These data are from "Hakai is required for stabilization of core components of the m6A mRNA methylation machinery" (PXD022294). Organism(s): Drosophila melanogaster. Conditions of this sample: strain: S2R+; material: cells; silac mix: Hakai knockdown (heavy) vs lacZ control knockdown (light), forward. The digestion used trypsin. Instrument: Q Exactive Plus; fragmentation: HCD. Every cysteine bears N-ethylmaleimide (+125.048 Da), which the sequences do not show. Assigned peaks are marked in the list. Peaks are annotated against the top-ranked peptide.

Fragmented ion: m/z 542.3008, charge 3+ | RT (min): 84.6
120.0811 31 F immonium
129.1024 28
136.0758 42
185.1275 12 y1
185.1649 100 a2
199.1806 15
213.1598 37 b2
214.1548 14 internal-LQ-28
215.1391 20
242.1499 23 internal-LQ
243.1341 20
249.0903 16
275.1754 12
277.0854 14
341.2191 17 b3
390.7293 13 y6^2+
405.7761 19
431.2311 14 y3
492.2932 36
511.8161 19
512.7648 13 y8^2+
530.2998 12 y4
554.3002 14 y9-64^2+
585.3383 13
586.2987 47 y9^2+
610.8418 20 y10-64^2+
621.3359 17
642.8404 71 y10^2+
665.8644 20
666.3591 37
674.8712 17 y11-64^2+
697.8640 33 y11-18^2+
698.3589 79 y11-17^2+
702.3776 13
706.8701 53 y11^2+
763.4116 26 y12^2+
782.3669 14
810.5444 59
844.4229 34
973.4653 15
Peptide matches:
1. VLQLFEDNK[Label:13C(6)15N(2)]VVM[Oxidation]R[Label:13C(6)15N(4)] (near certain, 99%)
Formula: C59[13C]12H119N13[15N]6O21S
Matched intensity: 58%
Bonds covered: 9 of 12
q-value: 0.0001
Neutral mass: 1623.881 Da